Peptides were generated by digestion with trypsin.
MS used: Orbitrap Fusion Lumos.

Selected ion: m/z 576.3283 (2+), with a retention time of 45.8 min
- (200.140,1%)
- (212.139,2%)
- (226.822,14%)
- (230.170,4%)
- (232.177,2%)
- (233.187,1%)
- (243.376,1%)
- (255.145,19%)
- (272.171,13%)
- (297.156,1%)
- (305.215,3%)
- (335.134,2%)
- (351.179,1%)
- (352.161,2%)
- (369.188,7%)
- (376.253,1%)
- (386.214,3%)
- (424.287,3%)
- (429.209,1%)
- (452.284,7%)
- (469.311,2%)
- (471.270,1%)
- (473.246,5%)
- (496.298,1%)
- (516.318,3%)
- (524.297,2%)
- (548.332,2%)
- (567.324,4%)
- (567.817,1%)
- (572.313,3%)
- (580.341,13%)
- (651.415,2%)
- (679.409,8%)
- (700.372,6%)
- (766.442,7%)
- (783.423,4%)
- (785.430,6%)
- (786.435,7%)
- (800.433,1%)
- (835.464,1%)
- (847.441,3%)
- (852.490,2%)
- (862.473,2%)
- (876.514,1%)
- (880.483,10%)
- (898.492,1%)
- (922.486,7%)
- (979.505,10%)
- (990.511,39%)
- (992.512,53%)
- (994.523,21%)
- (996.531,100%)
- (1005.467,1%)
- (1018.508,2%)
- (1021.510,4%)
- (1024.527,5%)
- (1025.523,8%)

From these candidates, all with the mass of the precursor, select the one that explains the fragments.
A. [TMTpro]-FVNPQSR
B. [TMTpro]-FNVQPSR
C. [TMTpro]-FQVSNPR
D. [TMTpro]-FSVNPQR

[TMTpro]-FQVSNPR, listed as C. The counts of b and y ions that match are 2 for A, 2 for B, 10 for C and 2 for D.

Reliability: very strong
Assigned peaks: 255.145 y2-NH3, 272.171 y2, 580.341 b2, 880.483 b5, 679.409 b3, 452.284 b1, 369.188 y3-NH3, 766.442 b4, 700.372 y6, 473.246 y4, 567.324 p-H2O++, 572.313 y5, 424.287 a1, 305.215 tag ion, 386.214 y3, 651.415 a3, 862.473 b5-H2O, 852.490 a5, 567.817 p-NH3++, 429.209 internal-QVSN